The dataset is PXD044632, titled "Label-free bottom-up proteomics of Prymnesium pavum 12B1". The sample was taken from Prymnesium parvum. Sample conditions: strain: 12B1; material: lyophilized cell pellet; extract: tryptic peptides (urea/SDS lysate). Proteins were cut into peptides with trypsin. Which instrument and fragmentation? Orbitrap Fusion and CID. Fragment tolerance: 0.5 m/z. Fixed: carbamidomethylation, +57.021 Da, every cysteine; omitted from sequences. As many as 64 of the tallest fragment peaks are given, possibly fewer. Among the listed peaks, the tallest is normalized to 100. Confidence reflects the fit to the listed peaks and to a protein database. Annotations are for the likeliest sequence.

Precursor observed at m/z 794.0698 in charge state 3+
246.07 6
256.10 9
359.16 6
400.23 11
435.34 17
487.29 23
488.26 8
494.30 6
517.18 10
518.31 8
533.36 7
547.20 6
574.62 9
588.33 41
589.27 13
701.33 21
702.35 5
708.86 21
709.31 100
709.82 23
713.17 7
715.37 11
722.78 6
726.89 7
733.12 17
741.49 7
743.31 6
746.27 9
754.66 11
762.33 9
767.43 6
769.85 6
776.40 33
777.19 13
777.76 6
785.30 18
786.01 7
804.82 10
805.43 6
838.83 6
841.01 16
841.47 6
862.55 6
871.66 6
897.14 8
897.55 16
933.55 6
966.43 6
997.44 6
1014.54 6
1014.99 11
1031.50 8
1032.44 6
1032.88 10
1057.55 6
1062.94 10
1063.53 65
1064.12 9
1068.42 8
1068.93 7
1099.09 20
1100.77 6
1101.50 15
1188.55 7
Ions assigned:
246.07,y(2)
256.10,b(3)
494.30,b(10)++
517.18,y(5)
588.33,y(6)
589.27,y(6) isotope
701.33,y(7)
702.35,y(7) isotope
709.31,y(20)+++
746.27,b(14)-H2O++
897.14,b(17)++
1014.99,y(19)++
1031.50,y(10)
1032.88,b(20)++
1062.94,y(20)++
1068.42,b(21)++
Best hit: LAAPPAEVHTAYQCGLLAEAAAR
Chance of being right: 99%
Runners-up: none close
Elemental formula: C104H166N30O32S | Calculated mass: 2379.2005 Da | Intensity explained: 34% | Bonds covered: 9 of 22 | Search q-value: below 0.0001 | Source protein: Sey1/RHD3-like three-helix bundle domain-containing protein (AB1Y20_020483, A0AB34JUQ3) | Protein's organism: Prymnesium parvum | Measured neutral mass: 2379.188 Da | Residues the ladder does not order: L1-A3, P5-T10, A11-Q13, C14-L16, E19-A20, A22-R23